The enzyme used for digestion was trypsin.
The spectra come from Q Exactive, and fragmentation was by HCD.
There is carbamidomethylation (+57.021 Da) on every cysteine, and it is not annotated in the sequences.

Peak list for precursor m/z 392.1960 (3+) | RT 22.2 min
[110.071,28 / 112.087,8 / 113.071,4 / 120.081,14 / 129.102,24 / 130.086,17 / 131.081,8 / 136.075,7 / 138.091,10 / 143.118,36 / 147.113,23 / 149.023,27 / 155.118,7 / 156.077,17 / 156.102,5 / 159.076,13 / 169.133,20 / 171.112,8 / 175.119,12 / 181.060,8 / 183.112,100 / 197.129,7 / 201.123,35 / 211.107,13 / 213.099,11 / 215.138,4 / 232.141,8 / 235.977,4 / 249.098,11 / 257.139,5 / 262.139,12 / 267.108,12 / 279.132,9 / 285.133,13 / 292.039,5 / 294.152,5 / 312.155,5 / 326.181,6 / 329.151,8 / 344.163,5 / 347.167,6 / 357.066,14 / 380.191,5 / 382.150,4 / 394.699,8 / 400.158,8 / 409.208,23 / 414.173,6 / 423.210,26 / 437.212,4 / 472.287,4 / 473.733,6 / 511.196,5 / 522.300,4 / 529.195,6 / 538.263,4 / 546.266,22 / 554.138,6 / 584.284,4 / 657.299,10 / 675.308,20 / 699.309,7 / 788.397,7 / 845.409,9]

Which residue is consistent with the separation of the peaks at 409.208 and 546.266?
Gap 137.058: histidine (H), residue mass 137.059.

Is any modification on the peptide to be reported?
None to report.

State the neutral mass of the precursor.
1173.566 Da. Working: subtract the proton mass 1.00728 from the m/z, then multiply by 3.

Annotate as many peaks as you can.
147.113 → y1
262.139 → y2
409.208 → y3
546.266 → y4
675.308 → y5
788.397 → y6
394.699 → y6^2
845.409 → y7
423.210 → y7^2
473.733 → y8^2
129.102 → y1-H2O
130.086 → y1-NH3
657.299 → y5-H2O
329.151 → y5-H2O^2
211.107 → b2-H2O
312.155 → b3-H2O
201.123 → a2
380.191 → internal LEH
400.158 → internal HFD
414.173 → internal EHF
437.212 → internal GLEH
110.071 → H immonium
120.081 → F immonium

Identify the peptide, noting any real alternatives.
{"EVTGLEHFDK": 0.99}

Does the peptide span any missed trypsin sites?
There are none.

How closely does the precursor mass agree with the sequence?
Calc. m/z 392.1961, error -0.4 ppm.

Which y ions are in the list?
y1, y2, y3, y4, y5, y6, y7 and y8.

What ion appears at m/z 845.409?
Peak m/z 845.409 -> y7: the last 7 residues (GLEHFDK), charge 1+.